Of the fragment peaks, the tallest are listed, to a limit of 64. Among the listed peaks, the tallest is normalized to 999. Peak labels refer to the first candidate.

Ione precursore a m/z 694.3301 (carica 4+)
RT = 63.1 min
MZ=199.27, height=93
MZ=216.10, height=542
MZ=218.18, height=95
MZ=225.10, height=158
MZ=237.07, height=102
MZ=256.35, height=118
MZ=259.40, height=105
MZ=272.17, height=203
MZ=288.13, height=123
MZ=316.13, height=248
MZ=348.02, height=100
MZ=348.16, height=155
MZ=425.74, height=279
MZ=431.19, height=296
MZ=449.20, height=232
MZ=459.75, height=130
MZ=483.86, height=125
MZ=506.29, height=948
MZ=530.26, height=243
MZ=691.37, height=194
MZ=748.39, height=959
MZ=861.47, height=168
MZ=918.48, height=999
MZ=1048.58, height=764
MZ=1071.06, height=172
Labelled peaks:
ion	m/z
y2 +PR	272.17
y4 +PH	506.29
y6 +GQ	691.37
y7 +G	748.39
y8 +L	861.47
y9 +G	918.48
y9 2+	459.75
b2 +WE	316.13
a2	288.13
Peptide: WESDDAASQTGHGVSTQVGLGGQPHPR (confidence 90%)
Precursor mass error: +3.9 ppm
Explained intensity: 53%
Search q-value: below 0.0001
Measured neutral mass: 2773.291 Da

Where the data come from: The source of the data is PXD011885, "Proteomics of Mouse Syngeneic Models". The material is from Mus musculus. Ten commonly used mouse syngeneic tumor models were characterised by proteomics, alongside genomics and transcriptomics, to compare them with human tumors for immuno-oncology model selection. Cells grown in vitro and tumors grown in immunocompetent strain-matched mice were split into membrane-enriched and soluble fractions. These runs are membrane fractions, one per model. Conditions of this sample: strain: F9; tumor type: teratocarcinoma; extract: membrane-enriched fraction. Digested with trypsin. Peptides were fragmented with HCD and the spectra were recorded on Q Exactive.